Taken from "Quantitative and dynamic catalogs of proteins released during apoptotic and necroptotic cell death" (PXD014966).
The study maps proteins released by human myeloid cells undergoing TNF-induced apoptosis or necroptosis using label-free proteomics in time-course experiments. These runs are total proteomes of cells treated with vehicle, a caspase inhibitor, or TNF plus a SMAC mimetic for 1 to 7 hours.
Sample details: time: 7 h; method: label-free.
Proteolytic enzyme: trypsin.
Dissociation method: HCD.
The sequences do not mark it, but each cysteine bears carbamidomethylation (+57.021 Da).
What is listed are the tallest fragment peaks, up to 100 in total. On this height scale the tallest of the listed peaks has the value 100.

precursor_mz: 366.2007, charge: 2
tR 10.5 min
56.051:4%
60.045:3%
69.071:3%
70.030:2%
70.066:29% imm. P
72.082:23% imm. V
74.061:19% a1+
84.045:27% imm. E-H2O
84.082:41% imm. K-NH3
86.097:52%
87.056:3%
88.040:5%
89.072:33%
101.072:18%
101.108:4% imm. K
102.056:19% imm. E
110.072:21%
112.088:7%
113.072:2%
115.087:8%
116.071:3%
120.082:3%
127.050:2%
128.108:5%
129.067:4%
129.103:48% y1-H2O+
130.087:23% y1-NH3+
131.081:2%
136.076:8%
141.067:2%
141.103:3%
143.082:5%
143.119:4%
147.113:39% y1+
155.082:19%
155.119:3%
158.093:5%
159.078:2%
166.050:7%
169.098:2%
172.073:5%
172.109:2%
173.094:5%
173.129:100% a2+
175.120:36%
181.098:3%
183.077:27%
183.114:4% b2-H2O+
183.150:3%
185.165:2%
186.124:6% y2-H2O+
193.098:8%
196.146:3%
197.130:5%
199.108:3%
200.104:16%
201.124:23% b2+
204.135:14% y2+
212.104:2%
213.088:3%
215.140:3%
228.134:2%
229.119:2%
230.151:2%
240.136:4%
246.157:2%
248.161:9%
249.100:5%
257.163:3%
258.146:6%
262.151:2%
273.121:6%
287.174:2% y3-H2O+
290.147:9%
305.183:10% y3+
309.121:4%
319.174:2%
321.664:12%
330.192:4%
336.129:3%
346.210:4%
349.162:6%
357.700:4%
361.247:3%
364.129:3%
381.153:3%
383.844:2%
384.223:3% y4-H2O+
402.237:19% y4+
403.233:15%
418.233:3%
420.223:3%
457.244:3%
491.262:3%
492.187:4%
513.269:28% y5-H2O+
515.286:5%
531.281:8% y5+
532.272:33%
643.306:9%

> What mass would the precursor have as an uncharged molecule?
It comes to 730.387 Da, via (m/z − 1.00728) × 2.

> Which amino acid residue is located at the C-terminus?
Lysine, K.

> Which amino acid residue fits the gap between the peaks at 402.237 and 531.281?
The difference is 129.044, which corresponds to glutamate (E), residue mass 129.043.

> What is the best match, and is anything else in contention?
TVEPTGK
Probability correct: 0.99

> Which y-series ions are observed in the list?
y1, y2, y3, y4 and y5.

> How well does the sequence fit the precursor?
The mass error is +1.0 ppm, as the calculated m/z is 366.2003.

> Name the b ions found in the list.
b2.